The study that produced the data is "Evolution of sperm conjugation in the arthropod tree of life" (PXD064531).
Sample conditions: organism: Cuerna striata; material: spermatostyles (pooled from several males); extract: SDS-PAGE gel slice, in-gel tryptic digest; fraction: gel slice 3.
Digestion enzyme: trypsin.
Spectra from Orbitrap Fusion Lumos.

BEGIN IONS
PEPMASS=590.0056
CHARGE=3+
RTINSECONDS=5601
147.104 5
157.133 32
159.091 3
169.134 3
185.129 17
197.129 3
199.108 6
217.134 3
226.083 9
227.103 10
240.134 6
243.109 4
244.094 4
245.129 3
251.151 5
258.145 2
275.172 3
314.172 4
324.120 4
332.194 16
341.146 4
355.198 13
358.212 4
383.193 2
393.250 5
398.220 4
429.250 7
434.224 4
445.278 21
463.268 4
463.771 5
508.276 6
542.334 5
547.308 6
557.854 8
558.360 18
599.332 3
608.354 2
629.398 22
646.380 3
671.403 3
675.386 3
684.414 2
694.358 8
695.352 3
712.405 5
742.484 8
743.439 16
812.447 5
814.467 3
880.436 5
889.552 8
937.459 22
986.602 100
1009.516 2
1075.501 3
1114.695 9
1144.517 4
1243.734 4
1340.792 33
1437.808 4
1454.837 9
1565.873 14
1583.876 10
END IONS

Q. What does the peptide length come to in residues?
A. Peptide length = 17 residues.

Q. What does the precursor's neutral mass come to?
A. The expression (m/z − 1.00728) × 3 evaluates to 1766.995 Da.

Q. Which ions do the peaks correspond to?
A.
157.133 a_2
185.129 b_2
199.108 int. PE-CO
217.134 int. PF-CO
226.083 int. EN-H2O
227.103 int. PE
244.094 int. EN
245.129 int. PF
258.145 y_3-NH3
275.172 y_3
314.172 b_3
332.194 y_4
341.146 int. ENP
355.198 int. PEK
358.212 int. PFL
383.193 b_7-NH3++
429.250 int. PFLA
445.278 y_5
542.334 int. PFLAI
557.854 y_11++
558.360 y_6
629.398 y_7
712.405 int. PEKPFL
742.484 y_8
889.552 y_9
986.602 y_10
1114.695 y_11
1243.734 y_12
1340.792 y_13
1437.808 y_14-NH3
1454.837 y_14
1565.873 y_15-H2O
1583.876 y_15

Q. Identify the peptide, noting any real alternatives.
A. ALENPEKPFLAILGGAK (high, 99%)
Probable co-eluting peptide: NQGWWDFVK, 2+, precursor 590.28. Ions: b_2 243.109, y_3 393.250, y_4 508.276, y_5 694.358, y_6 880.436, y_7 937.459